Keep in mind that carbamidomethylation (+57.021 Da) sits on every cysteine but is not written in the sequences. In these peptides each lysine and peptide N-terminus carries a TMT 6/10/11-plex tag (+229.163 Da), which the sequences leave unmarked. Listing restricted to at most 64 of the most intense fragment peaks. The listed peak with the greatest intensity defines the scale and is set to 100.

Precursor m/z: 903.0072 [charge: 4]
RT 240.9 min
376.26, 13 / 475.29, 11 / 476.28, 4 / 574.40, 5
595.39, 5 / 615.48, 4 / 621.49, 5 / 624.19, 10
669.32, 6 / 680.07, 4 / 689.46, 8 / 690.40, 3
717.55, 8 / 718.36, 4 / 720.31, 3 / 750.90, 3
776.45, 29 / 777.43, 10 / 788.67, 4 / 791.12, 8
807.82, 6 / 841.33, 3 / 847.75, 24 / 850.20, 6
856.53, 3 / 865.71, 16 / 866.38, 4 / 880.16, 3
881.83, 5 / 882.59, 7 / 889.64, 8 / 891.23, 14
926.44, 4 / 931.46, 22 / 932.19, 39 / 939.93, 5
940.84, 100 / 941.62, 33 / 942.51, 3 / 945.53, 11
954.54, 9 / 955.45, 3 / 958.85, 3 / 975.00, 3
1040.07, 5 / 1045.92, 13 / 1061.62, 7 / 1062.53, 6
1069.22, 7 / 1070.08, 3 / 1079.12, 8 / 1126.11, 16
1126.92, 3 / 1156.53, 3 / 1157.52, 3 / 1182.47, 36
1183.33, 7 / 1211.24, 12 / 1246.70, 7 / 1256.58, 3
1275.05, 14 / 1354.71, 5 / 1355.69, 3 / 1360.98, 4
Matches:
* GLYGIKEDVFLSVPCILGQN(deam)GISDVVK (0.90)
Mods: deamidation on N20 | Formula: C156[13C]12H273N34[15N]3O47S | Theoretical neutral mass: 3608.0144 Da | Mass error: -4.1 ppm | Share of listed intensity explained: 60% | Bonds covered: 15 of 26 | Neutral mass: 3608.000 Da | Residues the ladder does not order: G1-V9, F10-L11, P14-C15, N20-G21
Ion assignments:
m/z 940.84: b13++
m/z 1182.47: b17++
m/z 776.45: y5
m/z 847.75: b11++
m/z 931.46: b13-H2O++
m/z 865.71: y14++
m/z 1126.11: b16++
m/z 1275.05: b19++
m/z 891.23: b12++
m/z 376.26: y1
m/z 475.29: y2
m/z 624.19: y10++
m/z 777.43: y5 isotope
m/z 717.55: b9++
m/z 689.46: y4
m/z 889.64: y6
m/z 1061.62: y8
m/z 1246.70: y10
m/z 1069.22: b15++
m/z 1062.53: y8 isotope
m/z 574.40: y3
m/z 595.39: y9++
m/z 1360.98: b21++
m/z 476.28: y2 isotope
m/z 690.40: y4 isotope

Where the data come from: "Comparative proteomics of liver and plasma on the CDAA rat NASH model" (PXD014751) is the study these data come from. The sample material stems from Rattus norvegicus. Digestion: trypsin. MS instrument: Orbitrap Fusion Lumos | fragmentation: CID. Fragment tolerance: 0.5 m/z.